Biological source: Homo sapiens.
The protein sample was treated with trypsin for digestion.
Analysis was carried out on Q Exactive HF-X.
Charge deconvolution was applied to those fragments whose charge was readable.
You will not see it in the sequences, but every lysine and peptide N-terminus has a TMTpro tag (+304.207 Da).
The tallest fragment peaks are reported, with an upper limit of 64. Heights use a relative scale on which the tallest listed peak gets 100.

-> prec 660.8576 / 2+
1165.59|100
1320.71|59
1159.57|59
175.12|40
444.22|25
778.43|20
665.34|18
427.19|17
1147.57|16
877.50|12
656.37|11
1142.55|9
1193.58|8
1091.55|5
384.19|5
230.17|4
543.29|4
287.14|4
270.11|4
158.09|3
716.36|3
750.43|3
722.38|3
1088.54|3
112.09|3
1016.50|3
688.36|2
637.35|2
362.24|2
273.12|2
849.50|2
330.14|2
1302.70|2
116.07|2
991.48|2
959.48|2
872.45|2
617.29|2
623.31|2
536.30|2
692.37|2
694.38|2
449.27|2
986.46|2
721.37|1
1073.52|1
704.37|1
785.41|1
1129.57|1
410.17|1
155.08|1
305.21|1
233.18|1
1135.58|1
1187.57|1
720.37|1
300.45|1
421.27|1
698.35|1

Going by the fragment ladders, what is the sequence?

Charge 2+ and m/z 660.8576 put the neutral mass of the precursor at 1319.701 Da.

Stepping through the y ions from the C-terminus, beginning from water plus a proton (19.018):
y1 175.12: +156.10 = R
y? 444.22: +269.10 = residues not identified by this step
y? 543.29: +99.07 = V
y? 656.37: +113.08 = L/I
y? 785.41: +129.04 = E
y? 872.45: +87.04 = S
y? 959.48: +87.03 = S
Subtract the last y ion from the whole peptide (MH+): 361.23 = G with the terminal +304.21

b ions: N-terminus first, starting mass one proton (1.007):
b1 362.24: +361.23 = G with the terminal +304.21
b2 449.27: +87.03 = S
b3 536.30: +87.03 = S
b4 665.34: +129.04 = E
b5 778.43: +113.09 = L/I
b6 877.50: +99.07 = V

Combined: GSSELV[gap 269.10]R. These steps give only the mass of each gap. Any L could be I.

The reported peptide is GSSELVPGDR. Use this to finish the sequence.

The gap of 269.10 is PGD, calculated 269.101.
Total: 1319.701 Da calculated, 1319.701 Da from the precursor.

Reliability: near certain, 99%
Annotation: 1320.71 = precursor, 175.12 = y1, 444.22 = y4, 778.43 = b5, 665.34 = b4, 427.19 = y4-NH3, 877.50 = b6, 656.37 = y6, 543.29 = y5, 270.11 = int PGD, 158.09 = y1-NH3, 750.43 = a5, 112.09 = imm. R-NH3, 637.35 = a4, 362.24 = b1, 273.12 = y2-NH3, 849.50 = a6, 330.14 = y3-NH3, 959.48 = y9, 872.45 = y8, 536.30 = b3, 449.27 = b2, 785.41 = y7, 305.21 = intact tag, 421.27 = a2